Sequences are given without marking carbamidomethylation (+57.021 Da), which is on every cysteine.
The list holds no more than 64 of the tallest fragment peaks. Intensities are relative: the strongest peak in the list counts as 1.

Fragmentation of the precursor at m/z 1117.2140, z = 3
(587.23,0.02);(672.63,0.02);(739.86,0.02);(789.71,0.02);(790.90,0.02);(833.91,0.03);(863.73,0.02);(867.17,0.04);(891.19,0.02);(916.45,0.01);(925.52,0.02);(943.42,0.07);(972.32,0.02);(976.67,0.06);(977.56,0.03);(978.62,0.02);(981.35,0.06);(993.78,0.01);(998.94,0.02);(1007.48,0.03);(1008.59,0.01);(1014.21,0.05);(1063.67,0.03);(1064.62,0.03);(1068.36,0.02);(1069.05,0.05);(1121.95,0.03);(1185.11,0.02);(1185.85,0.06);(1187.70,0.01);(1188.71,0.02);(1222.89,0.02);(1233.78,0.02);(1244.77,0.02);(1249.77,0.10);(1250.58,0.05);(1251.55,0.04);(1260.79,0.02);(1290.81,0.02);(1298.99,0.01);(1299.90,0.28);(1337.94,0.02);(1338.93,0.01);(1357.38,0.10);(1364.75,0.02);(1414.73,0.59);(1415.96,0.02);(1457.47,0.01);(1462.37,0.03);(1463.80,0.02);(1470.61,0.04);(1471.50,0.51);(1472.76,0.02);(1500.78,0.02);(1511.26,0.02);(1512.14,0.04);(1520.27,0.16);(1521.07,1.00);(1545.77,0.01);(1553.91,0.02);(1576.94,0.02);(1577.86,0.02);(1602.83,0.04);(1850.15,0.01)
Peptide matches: {"MLLYKDVISGDELVSDAYDLKEVDDIVYE": "firm, 99%"}
Calculated monoisotopic mass: 3348.6211 Da; Explained intensity: 13%; Bond coverage: 8 of 28; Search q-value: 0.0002; Protein match: Translationally-controlled tumor protein homolog (p23fy, Q10344); Observed mass: 3348.620 Da; Residues whose order the peaks leave open: M1-I8, G10-V14, S15-D19, L20-K21, V23-I26, Y28-E29
Peak identities:
(587.23,0.02) = unknown;(672.63,0.02) = unknown;(739.86,0.02) = unknown;(789.71,0.02) = unknown;(790.90,0.02) = unknown;(833.91,0.03) = unknown;(863.73,0.02) = unknown;(867.17,0.04) = unknown;(891.19,0.02) = unknown;(916.45,0.01) = unknown;(925.52,0.02) = unknown;(943.42,0.07) = unknown;(972.32,0.02) = unknown;(976.67,0.06) = b8+;(977.56,0.03) = b8+ isotope;(978.62,0.02) = unknown;(981.35,0.06) = y8+;(993.78,0.01) = unknown;(998.94,0.02) = unknown;(1007.48,0.03) = unknown;(1008.59,0.01) = unknown;(1014.21,0.05) = unknown;(1063.67,0.03) = b9+;(1064.62,0.03) = b19++;(1068.36,0.02) = unknown;(1069.05,0.05) = unknown;(1121.95,0.03) = unknown;(1185.11,0.02) = b21++;(1185.85,0.06) = unknown;(1187.70,0.01) = unknown;(1188.71,0.02) = unknown;(1222.89,0.02) = unknown;(1233.78,0.02) = unknown;(1244.77,0.02) = unknown;(1249.77,0.10) = b22++;(1250.58,0.05) = unknown;(1251.55,0.04) = unknown;(1260.79,0.02) = unknown;(1290.81,0.02) = unknown;(1298.99,0.01) = unknown;(1299.90,0.28) = unknown;(1337.94,0.02) = unknown;(1338.93,0.01) = unknown;(1357.38,0.10) = unknown;(1364.75,0.02) = unknown;(1414.73,0.59) = unknown;(1415.96,0.02) = unknown;(1457.47,0.01) = unknown;(1462.37,0.03) = unknown;(1463.80,0.02) = unknown;(1470.61,0.04) = b26++;(1471.50,0.51) = unknown;(1472.76,0.02) = unknown;(1500.78,0.02) = unknown;(1511.26,0.02) = unknown;(1512.14,0.04) = unknown;(1520.27,0.16) = b27++;(1521.07,1.00) = unknown;(1545.77,0.01) = unknown;(1553.91,0.02) = unknown;(1576.94,0.02) = b14+;(1577.86,0.02) = b14+ isotope;(1602.83,0.04) = unknown;(1850.15,0.01) = unknown

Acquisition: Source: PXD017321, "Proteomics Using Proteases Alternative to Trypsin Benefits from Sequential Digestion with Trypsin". Taxon: Schizosaccharomyces pombe OY26. Conditions of this sample: strain: oy26; material: whole cell lysate; extract: in-gel digest with GluC. Digestion enzyme: Glu-C. MS2 spectra: CID, acquired on LTQ Orbitrap Elite. Fragment masses are of low resolution, good to about 0.5 m/z.